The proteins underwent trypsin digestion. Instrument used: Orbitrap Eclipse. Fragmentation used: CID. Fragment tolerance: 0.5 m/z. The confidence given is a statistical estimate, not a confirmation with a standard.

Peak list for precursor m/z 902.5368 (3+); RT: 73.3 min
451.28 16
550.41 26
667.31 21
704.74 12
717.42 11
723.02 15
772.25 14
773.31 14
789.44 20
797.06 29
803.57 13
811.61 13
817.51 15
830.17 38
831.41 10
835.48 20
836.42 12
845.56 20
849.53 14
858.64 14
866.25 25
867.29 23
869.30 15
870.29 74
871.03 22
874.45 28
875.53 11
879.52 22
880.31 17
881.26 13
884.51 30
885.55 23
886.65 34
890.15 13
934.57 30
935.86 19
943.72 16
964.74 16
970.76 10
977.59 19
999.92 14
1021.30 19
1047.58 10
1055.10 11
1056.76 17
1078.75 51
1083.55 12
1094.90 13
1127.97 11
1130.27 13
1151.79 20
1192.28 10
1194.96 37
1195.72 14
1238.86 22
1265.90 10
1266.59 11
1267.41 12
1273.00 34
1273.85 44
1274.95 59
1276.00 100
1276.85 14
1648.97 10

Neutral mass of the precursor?
2704.589 Da, calculated as (m/z − 1.00728) × 3.

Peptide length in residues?
19 residues.

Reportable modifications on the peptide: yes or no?
Yes. What should be reported: a TMTpro tag on the N-terminus and a TMTpro tag on K19.

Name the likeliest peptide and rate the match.
[TMTpro]-VIQQGNRPGLIYNIGIDVK[TMTpro] (99%)

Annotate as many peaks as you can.
451.28  y1
550.41  y2
773.31  b4
803.57  y12++
817.51  y5-H2O
835.48  y5
836.42  y5 iso1
879.52  b13++
964.74  b15++
1021.30  b16++
1078.75  b17++
1083.55  b7-NH3
1127.97  b18++
1151.79  y18++